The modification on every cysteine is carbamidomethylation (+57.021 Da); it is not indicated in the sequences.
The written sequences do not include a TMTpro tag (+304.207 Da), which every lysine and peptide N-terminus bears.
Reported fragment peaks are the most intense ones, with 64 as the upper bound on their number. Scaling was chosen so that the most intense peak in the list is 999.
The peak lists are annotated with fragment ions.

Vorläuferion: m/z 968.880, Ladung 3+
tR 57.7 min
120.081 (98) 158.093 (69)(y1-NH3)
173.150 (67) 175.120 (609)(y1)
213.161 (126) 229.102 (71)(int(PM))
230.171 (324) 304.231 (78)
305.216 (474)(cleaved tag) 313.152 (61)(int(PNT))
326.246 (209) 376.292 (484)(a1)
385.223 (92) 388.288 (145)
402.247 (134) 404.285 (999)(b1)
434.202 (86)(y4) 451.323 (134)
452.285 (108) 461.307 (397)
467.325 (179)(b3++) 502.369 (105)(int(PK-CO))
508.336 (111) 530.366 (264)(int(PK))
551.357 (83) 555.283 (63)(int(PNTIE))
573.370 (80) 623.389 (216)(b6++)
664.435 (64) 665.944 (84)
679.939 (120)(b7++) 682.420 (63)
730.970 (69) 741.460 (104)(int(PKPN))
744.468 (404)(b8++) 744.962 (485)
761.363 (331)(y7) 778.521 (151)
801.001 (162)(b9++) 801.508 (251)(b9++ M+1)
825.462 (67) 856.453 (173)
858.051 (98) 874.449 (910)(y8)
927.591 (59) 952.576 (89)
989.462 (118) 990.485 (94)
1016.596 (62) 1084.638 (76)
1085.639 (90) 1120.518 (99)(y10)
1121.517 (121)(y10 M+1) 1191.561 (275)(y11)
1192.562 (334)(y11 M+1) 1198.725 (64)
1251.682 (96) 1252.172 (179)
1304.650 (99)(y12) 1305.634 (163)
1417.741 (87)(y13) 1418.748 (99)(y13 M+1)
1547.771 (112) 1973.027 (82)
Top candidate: VPKPNTIELIAMDLPMVSGDR (firm)
Modified residues: only the fixed ones
Share of listed intensity explained: 60%
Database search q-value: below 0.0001
Protein match: Sodium channel protein type 8 subunit alpha (Scn8a, Q9WTU3)
Residues: 1819-1839
Taxon: Mus musculus
Observed mass: 2903.618 Da

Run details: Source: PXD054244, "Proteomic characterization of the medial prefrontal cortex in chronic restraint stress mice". The analysed material came from Mus musculus. The sample: material: medial prefrontal cortex. The peptides result from digestion with trypsin. Run on Orbitrap Fusion Lumos.